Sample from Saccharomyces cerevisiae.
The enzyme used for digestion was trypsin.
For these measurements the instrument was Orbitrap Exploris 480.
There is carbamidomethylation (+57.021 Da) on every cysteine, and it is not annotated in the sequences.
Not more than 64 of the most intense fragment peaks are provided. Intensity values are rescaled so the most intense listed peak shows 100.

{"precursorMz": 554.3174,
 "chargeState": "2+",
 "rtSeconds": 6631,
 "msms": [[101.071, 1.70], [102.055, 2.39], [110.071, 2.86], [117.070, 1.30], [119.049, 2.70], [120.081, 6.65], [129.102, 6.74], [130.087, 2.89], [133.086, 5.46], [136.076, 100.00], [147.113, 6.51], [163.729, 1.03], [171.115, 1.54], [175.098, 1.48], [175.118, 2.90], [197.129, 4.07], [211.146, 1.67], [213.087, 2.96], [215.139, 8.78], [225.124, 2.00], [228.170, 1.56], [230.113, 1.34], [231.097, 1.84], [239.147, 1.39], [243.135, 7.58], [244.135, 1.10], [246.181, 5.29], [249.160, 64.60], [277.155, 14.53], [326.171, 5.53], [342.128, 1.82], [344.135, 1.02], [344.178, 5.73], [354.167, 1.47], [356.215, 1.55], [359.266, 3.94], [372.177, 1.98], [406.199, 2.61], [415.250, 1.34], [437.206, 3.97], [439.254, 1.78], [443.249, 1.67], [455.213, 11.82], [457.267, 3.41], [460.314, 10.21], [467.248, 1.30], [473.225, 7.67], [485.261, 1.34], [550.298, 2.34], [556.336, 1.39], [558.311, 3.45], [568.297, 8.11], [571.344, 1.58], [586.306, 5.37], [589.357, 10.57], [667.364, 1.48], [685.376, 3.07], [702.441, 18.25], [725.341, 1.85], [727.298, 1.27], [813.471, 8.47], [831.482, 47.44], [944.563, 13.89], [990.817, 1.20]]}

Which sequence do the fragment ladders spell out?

The 2+ precursor at m/z 554.3174 corresponds to a neutral mass of 1106.620 Da.

y series read C-terminus first; origin at water plus a proton (19.018):
y1 147.113: +128.095 = K
y2 246.181: +99.068 = V
y3 359.266: +113.085 = L/I
y4 460.314: +101.048 = T
y5 589.357: +129.043 = E
y6 702.441: +113.084 = L/I
y7 831.482: +129.041 = E
y8 944.563: +113.081 = L/I
Remainder from the last y ion to MH+: 163.06 = Y

We read the b series from the N-terminus, starting from a proton (1.007):
b2 277.155: +276.148 = a gap that could be L/I + Y
b3 406.199: +129.044 = E

Record: peptide YLEIETLVK, matched; mass 1106.622 Da, calculated. The mass differences alone cannot distinguish L from I.

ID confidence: confident, 99%
Explained peaks: imm. E (102.055), y1-H2O (129.102), y1-NH3 (130.087), imm. Y (136.076), y1 (147.113), int TL-H2O (197.129), int ET-H2O (213.087), int TL (215.139), int LE-H2O (225.124), y2-H2O (228.170), int ET (231.097), int LE (243.135), y2 (246.181), a2 (249.160), b2 (277.155), int EIE-H2O (354.167), y3 (359.266), int EIE (372.177), b3 (406.199), int ETLV (443.249), int IETL (457.267), y4 (460.314), int EIET (473.225), int LEIE (485.261), y5-H2O (571.344), y5 (589.357), y6 (702.441), y7-H2O (813.471), y7 (831.482), y8 (944.563)